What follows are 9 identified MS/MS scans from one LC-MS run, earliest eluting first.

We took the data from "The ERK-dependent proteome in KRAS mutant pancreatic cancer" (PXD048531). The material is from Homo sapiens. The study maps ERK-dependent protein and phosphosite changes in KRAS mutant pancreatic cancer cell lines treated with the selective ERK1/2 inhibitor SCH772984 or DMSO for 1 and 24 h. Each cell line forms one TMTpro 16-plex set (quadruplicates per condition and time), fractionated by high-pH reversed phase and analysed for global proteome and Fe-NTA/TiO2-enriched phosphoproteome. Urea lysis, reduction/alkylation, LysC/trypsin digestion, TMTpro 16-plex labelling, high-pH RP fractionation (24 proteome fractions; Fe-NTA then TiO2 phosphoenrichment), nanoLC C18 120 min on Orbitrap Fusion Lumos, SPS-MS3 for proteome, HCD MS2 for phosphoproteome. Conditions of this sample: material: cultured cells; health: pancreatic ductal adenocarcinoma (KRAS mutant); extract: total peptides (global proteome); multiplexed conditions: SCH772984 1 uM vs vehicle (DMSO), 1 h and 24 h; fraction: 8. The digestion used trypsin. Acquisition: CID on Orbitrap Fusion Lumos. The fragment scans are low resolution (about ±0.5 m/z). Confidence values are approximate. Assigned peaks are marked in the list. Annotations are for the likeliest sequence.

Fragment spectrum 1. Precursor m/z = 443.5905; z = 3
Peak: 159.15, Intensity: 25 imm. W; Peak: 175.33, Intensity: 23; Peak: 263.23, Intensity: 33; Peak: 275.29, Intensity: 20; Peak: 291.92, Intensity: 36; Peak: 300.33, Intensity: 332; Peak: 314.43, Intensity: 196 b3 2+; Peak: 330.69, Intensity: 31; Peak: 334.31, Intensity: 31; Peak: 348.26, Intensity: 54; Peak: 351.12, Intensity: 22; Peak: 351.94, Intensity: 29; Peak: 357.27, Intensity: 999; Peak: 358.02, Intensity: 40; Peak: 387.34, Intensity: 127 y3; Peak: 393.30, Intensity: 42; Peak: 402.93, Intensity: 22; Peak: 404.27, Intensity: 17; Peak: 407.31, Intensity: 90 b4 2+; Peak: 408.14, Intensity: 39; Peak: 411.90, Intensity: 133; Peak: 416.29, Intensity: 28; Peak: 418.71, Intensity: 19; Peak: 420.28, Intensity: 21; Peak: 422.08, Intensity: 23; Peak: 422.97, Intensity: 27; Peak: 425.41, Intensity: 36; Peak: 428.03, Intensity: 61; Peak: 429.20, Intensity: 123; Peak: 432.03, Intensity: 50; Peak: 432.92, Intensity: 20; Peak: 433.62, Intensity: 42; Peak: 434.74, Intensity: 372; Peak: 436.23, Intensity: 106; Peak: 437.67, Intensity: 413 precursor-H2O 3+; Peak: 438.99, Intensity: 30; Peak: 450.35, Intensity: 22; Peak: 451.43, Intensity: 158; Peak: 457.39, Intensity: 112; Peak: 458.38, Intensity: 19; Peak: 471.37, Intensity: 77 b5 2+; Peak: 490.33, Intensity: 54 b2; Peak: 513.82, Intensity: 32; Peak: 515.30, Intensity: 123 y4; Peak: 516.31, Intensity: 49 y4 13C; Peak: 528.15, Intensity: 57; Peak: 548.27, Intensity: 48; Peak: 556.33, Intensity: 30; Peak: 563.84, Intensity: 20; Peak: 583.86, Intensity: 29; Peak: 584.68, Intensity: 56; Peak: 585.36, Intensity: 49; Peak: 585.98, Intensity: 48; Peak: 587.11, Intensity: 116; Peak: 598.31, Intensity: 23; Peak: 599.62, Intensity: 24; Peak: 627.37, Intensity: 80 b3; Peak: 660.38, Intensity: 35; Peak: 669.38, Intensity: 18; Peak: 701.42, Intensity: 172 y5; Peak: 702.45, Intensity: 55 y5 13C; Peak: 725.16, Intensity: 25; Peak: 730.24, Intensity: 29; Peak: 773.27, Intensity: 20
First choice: (tmtpro)-QGHWQIVR picked at isotope +1, very high, 99%
Explained intensity: 28%; Bond coverage: 4 of 7; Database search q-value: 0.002; From protein: Protein TANC1 (TANC1, Q9C0D5); Neutral mass: 1327.750 Da (M+1 peak)

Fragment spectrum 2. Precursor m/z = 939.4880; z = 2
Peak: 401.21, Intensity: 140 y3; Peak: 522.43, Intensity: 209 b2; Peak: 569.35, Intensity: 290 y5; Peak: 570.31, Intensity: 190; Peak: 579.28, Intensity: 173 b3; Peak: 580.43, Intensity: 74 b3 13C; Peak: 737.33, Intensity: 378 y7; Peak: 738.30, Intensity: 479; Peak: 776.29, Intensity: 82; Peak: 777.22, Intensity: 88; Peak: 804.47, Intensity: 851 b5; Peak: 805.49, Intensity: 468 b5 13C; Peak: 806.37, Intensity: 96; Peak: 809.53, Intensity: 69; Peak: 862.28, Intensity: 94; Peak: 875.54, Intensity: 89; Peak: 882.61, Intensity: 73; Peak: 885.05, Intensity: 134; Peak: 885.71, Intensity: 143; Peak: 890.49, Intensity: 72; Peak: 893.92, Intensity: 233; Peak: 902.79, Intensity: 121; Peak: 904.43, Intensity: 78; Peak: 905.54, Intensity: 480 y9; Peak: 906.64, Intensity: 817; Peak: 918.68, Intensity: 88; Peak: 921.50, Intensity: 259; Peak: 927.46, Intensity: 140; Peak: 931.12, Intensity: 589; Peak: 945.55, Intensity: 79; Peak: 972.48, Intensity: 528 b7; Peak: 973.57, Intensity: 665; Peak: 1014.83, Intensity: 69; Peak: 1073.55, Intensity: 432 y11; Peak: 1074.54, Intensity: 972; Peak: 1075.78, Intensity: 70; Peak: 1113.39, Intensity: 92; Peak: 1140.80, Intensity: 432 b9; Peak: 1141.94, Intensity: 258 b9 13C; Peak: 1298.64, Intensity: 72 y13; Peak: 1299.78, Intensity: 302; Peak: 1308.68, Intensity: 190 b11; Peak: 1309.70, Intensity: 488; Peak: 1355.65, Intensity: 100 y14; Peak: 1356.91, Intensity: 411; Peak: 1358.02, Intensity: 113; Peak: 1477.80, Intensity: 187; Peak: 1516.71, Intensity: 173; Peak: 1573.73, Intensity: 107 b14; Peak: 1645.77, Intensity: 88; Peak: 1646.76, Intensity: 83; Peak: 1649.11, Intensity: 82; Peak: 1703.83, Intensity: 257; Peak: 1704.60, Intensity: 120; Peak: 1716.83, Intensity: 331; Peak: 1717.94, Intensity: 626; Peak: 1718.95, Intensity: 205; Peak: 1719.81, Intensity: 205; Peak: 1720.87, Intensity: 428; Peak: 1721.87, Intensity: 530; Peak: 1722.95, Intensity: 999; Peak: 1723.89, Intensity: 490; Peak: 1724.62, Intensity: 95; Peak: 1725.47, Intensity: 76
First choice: (tmtpro)-GC(cam)GPQPAPAPAPAPER picked at isotope +1, high, 85% / (tmtpro)-GC(cam)GPQ(deam)PAPAPAPAPER, very low, 10%
Explained intensity: 30%; Bond coverage: 8 of 15; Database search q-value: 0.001; From protein: Microtubule cross-linking factor 2 (MTCL2, O94964); Neutral mass: 1876.961 Da (M+1 peak)

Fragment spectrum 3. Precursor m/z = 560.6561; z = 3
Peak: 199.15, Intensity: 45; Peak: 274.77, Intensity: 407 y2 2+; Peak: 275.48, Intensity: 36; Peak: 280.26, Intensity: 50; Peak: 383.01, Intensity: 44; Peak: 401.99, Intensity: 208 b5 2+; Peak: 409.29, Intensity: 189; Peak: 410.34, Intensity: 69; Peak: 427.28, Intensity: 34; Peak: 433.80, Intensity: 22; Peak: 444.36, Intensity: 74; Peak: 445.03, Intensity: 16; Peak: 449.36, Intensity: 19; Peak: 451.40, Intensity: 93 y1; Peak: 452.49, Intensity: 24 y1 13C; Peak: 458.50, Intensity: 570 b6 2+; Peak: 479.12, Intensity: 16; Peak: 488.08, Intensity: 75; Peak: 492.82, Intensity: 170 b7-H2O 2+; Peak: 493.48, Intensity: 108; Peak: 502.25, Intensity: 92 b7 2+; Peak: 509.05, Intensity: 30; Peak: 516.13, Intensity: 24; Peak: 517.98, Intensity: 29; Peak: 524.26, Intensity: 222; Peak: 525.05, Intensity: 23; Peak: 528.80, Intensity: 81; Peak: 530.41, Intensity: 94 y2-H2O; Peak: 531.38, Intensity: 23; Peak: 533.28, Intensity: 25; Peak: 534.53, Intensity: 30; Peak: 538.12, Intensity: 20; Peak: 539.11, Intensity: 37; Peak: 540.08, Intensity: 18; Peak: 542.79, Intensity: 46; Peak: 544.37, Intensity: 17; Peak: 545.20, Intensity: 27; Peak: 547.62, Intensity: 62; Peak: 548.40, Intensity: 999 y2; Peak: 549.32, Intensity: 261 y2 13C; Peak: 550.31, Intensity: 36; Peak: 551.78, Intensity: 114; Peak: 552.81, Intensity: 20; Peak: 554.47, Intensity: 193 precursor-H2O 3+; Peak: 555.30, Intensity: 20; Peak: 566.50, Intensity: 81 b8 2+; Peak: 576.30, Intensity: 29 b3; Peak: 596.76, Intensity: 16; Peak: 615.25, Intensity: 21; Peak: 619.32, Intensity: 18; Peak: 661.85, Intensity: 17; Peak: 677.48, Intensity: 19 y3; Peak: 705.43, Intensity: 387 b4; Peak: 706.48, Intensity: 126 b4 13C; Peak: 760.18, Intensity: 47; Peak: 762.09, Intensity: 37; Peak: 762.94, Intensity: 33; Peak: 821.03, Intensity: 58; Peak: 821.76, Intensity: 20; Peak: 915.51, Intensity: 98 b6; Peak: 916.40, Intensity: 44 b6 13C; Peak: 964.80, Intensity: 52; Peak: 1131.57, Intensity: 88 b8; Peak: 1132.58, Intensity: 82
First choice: (tmtpro)-EAAEPLSEPK(tmtpro) picked at isotope +1, very high, 99%
Explained intensity: 65%; Bond coverage: 7 of 9; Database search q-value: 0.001; From protein: E3 ubiquitin-protein ligase RNF213 (RNF213, Q63HN8); Neutral mass: 1678.946 Da (M+1 peak)

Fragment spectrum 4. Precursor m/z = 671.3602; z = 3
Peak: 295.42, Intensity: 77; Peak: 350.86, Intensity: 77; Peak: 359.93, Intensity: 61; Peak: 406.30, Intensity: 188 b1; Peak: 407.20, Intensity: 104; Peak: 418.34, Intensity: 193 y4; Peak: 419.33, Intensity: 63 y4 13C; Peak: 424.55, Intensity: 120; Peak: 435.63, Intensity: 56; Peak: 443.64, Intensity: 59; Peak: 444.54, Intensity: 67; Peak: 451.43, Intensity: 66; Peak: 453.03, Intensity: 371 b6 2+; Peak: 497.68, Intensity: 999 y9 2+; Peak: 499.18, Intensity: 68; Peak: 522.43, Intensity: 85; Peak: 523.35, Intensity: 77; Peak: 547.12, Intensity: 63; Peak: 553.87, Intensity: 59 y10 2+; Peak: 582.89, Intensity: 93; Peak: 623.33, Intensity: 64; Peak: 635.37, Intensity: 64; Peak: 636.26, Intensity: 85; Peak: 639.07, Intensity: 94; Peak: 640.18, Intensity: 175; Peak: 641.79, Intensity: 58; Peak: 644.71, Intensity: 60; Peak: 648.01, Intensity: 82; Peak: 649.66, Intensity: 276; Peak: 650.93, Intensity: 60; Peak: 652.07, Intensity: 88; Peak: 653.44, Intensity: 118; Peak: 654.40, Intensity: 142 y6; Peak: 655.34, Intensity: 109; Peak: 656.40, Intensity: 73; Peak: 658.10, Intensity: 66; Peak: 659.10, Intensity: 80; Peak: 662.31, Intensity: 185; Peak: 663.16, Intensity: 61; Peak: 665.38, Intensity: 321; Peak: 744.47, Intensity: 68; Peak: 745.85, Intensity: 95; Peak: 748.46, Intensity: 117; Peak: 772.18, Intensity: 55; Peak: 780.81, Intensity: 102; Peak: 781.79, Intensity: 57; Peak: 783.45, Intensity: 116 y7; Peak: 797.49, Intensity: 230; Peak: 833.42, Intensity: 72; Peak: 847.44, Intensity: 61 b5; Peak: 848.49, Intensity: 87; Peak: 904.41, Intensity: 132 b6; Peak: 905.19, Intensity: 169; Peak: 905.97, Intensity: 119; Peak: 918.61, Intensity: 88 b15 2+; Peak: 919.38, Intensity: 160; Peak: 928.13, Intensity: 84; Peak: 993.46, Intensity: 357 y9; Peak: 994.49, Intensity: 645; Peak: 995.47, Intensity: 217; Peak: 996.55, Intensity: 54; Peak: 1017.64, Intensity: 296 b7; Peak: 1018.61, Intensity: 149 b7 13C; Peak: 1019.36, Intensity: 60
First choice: (tmtpro)-TPSQEGLPLEHVAGDR picked at isotope +2, very high, 99%
Explained intensity: 37%; Bond coverage: 8 of 15; From protein: tRNA (uracil-5-)-methyltransferase homolog A (TRMT2A, Q8IZ69); Neutral mass: 2011.059 Da (M+2 peak)

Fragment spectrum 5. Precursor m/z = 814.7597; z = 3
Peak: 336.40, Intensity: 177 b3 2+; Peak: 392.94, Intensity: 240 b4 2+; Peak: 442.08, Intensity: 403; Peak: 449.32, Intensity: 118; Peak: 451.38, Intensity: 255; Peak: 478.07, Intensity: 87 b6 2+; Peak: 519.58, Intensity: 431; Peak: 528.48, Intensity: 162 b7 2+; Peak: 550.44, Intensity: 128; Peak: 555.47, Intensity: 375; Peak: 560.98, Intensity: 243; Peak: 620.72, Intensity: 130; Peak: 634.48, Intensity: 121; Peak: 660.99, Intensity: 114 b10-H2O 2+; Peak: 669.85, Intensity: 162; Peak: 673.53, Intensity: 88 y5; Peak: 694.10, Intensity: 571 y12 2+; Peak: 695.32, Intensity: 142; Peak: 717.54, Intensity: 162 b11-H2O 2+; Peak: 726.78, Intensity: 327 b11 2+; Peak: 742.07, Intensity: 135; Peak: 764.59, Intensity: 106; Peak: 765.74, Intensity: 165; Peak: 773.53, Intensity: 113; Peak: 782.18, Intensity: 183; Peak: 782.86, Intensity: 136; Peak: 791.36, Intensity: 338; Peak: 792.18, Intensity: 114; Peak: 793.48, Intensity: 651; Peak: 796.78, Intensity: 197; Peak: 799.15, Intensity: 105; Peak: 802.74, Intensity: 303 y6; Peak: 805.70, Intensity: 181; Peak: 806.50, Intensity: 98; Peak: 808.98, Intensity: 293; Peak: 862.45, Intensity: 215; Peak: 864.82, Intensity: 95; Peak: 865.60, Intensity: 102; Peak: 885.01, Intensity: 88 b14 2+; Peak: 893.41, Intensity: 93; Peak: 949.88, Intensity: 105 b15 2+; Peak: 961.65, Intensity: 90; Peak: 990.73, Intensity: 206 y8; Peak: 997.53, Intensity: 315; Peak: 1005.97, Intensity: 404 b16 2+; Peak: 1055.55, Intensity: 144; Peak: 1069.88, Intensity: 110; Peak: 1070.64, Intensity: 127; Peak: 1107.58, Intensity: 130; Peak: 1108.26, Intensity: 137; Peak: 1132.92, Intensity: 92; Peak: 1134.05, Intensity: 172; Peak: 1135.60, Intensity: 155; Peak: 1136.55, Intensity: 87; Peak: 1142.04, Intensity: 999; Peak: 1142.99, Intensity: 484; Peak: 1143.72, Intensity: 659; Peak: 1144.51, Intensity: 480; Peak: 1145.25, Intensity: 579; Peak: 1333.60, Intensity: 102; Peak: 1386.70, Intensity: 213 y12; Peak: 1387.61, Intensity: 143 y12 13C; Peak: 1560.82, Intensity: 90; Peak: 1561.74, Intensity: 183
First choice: (tmtpro)-DHNLLGTPGEITSEELQQR picked at isotope +1, very high, 99%
Explained intensity: 24%; Bond coverage: 9 of 18; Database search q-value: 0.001; From protein: E3 ubiquitin-protein ligase RNF6 (RNF6, Q9Y252); Neutral mass: 2441.257 Da (M+1 peak)

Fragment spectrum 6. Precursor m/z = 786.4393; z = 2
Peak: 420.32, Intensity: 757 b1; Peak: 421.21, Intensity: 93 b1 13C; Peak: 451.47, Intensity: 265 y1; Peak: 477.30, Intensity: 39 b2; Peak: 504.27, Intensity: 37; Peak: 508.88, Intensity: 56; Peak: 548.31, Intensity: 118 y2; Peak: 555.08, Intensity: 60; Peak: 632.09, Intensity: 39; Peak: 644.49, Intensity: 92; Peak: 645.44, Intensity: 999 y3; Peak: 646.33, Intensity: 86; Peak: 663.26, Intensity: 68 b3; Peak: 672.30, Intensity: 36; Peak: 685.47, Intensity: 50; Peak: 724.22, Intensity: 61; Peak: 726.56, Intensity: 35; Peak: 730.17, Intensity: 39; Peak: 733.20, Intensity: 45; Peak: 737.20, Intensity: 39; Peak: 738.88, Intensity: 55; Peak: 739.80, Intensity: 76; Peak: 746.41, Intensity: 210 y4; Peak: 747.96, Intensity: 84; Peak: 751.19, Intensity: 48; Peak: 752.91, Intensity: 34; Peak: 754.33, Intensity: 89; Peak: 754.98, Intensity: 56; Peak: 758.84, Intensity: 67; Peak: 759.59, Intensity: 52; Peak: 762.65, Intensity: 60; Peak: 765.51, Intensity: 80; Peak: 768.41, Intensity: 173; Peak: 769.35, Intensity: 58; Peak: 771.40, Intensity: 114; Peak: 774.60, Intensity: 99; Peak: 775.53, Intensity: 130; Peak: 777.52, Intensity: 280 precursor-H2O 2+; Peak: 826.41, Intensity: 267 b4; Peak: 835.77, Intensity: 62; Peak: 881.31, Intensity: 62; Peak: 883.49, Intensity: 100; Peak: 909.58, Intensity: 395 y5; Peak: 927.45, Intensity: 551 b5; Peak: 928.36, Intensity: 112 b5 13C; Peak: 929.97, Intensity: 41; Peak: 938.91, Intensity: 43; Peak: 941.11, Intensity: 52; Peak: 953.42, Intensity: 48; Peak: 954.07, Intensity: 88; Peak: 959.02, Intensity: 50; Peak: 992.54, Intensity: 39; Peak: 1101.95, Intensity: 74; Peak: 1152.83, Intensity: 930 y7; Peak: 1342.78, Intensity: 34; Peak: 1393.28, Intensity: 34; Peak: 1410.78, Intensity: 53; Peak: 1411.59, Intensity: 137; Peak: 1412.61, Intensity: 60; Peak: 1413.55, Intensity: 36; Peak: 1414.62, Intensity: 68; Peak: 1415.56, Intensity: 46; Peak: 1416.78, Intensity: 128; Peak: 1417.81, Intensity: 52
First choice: (tmtpro)-N(deam)GWYTPPK(tmtpro), very high, 99%
Explained intensity: 61%; Bond coverage: 7 of 7; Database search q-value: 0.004; Neutral mass: 1570.864 Da

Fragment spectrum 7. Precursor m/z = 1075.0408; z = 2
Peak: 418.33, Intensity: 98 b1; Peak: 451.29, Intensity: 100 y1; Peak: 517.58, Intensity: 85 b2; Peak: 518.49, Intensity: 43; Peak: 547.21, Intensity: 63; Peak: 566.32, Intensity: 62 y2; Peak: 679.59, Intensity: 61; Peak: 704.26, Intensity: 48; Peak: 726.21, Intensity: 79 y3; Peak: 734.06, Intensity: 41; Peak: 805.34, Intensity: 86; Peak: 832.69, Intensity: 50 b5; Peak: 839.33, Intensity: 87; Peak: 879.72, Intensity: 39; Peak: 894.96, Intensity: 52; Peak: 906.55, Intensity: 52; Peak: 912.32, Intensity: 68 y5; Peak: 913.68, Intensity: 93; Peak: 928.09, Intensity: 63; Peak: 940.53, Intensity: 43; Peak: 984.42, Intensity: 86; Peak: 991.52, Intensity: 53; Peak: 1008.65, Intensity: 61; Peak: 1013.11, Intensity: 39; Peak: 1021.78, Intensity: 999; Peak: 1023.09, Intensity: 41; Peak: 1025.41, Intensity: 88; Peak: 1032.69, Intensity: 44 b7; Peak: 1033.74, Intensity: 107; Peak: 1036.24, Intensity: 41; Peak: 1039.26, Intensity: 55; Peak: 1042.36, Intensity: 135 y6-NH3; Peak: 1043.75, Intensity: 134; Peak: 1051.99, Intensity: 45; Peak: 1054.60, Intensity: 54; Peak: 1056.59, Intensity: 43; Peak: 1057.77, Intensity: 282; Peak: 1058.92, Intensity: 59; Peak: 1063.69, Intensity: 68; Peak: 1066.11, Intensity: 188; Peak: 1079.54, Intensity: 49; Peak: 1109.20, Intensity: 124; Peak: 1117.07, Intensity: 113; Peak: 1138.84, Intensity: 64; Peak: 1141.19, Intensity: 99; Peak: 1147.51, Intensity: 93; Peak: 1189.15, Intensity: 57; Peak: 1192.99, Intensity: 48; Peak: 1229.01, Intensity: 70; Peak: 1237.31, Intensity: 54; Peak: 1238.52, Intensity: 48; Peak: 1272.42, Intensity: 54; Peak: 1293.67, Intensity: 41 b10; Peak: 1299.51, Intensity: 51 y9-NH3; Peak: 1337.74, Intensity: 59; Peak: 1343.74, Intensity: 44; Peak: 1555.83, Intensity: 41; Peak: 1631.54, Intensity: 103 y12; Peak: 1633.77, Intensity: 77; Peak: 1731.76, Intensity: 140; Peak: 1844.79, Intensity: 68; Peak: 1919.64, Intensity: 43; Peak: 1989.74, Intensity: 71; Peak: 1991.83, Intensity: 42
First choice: (tmtpro)-LVGEEEAGFGEC(cam)DK(tmtpro) picked at isotope +1, very high, 99%
Explained intensity: 16%; Bond coverage: 9 of 13; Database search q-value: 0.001; From protein: Endonuclease domain-containing 1 protein (ENDOD1, O94919); Neutral mass: 2148.067 Da (M+1 peak)

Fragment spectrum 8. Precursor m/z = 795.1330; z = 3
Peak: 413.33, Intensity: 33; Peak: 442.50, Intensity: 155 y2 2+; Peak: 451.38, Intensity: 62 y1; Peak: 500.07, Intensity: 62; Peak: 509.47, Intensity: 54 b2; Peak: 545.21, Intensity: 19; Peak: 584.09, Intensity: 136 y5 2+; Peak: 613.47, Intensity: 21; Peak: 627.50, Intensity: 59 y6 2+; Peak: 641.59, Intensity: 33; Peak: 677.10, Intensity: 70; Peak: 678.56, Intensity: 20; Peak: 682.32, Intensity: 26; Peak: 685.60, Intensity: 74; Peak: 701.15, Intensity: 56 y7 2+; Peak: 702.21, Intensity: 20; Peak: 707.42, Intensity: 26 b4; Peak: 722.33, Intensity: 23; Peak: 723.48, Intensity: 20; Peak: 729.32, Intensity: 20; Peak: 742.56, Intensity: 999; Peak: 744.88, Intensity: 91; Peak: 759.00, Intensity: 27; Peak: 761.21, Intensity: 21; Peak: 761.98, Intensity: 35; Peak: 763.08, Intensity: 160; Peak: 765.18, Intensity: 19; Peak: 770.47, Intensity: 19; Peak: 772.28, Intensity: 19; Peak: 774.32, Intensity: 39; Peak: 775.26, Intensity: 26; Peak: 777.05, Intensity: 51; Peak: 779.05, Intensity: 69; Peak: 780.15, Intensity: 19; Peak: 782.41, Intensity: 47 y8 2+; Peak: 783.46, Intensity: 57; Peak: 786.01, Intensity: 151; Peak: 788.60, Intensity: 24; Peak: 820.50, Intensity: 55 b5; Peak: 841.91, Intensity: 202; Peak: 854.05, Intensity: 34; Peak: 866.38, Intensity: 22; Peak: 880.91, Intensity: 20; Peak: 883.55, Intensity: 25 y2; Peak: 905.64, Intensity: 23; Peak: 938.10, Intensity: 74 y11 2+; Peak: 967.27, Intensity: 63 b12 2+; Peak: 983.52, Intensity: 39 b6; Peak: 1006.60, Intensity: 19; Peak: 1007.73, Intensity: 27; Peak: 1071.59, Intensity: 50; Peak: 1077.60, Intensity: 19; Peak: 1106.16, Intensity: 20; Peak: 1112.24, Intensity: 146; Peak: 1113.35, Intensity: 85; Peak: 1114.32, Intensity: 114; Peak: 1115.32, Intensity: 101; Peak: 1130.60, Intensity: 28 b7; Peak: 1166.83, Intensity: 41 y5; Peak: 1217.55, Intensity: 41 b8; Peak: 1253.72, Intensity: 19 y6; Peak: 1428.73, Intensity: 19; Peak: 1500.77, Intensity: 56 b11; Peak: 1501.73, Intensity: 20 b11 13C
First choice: (tmtpro)-GFPTIYFSPAN(deam)K(tmtpro)K(tmtpro), very high, 99%
Explained intensity: 25%; Bond coverage: 8 of 12; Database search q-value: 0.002; From protein: Protein disulfide-isomerase A3 (PDIA3, P30101); Neutral mass: 2382.377 Da

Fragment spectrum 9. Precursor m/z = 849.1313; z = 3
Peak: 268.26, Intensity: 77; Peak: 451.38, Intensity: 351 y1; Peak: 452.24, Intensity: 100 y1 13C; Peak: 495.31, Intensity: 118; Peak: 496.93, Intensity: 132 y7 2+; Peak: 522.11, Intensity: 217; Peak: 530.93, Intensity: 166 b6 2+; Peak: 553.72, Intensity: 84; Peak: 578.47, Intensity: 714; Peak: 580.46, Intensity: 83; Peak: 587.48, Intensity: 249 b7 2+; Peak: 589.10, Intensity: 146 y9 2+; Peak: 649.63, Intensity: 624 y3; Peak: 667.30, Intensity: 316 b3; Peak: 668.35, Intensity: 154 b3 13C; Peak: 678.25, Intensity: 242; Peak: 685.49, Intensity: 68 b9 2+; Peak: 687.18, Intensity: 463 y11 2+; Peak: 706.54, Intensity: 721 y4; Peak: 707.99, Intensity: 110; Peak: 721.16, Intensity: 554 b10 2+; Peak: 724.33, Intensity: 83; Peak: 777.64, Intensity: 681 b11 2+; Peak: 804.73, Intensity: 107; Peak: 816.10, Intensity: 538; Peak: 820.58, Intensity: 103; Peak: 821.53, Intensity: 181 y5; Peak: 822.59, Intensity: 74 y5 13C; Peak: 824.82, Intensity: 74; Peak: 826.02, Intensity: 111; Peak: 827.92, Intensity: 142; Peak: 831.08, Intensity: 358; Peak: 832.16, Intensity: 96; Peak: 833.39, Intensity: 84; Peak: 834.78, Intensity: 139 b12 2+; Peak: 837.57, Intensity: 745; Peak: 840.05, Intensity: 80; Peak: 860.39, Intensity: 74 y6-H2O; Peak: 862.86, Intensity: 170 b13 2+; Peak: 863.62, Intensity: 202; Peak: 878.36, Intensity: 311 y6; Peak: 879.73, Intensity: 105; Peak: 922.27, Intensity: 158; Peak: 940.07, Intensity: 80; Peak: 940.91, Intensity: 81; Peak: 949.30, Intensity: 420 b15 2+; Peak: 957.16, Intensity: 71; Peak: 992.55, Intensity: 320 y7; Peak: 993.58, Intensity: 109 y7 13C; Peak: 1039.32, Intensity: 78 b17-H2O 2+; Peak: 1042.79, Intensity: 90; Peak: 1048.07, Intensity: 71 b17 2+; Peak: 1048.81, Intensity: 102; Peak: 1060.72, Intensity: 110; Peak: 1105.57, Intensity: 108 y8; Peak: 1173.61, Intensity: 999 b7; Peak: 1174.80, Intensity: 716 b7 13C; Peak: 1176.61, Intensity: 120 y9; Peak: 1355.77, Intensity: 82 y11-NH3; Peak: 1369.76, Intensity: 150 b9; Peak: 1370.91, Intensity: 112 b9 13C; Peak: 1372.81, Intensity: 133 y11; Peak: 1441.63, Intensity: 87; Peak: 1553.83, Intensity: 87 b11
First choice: (tmtpro)-NTFYETLPVAINGN(deam)GPTK(tmtpro), very high, 98%
Explained intensity: 64%; Bond coverage: 11 of 17; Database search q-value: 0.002; From protein: Procollagen-lysine,2-oxoglutarate 5-dioxygenase 2 (PLOD2, O00469); Neutral mass: 2544.372 Da